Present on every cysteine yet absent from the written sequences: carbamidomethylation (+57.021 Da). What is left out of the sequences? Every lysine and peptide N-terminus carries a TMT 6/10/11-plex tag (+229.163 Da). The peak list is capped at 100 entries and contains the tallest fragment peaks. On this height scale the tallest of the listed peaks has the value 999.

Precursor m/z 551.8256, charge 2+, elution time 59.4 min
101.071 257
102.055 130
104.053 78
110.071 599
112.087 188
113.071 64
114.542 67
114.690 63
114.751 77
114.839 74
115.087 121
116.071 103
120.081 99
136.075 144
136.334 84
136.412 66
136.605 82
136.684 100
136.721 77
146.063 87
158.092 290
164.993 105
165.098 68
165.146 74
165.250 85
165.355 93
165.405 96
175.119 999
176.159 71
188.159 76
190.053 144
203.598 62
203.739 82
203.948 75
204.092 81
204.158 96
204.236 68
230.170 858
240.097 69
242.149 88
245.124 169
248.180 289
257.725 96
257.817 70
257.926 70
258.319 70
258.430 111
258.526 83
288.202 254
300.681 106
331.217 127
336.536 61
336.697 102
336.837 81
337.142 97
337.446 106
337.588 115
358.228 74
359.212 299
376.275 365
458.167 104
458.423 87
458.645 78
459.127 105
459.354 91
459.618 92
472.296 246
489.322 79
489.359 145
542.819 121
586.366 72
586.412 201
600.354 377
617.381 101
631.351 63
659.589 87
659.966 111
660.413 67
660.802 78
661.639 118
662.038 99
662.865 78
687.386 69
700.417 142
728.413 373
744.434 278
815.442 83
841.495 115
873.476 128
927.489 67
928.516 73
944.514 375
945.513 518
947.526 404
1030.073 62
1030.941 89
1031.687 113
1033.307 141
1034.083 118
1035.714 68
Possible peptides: {"ELQQLSR": 0.99}
Mass error: +1.9 ppm | Cleavages seen: 6 of 6 | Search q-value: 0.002 | Protein match: Adhesion G-protein coupled receptor G1 (Adgrg1, Q8K209) | Protein positions: 182-188 | Taxon: Mus musculus | Order not shown by the fragments: none
Assignments:
ion	m/z
imm Q	101.071
imm E	102.055
imm R-NH3	112.087
y1-NH3	158.092
y1	175.119
tag ion	230.170
y2-NH3	245.124
a1	331.217
b1	359.212
b2	472.296
precursor-H2O++	542.819
b3	600.354
y5	631.351
a4	700.417
b4	728.413
y6	744.434
b5	841.495

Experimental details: The biological source of the sample is Mus musculus. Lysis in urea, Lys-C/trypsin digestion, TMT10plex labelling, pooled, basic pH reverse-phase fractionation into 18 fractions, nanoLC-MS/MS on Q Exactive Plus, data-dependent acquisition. Sample details: material: primary lung fibroblasts; tmt channels: control, hypoosmotic, hyperosmotic, low temperature, high temperature (duplicates) mixed in one run. enzyme=trypsin. Tandem mass spectra were obtained by HCD.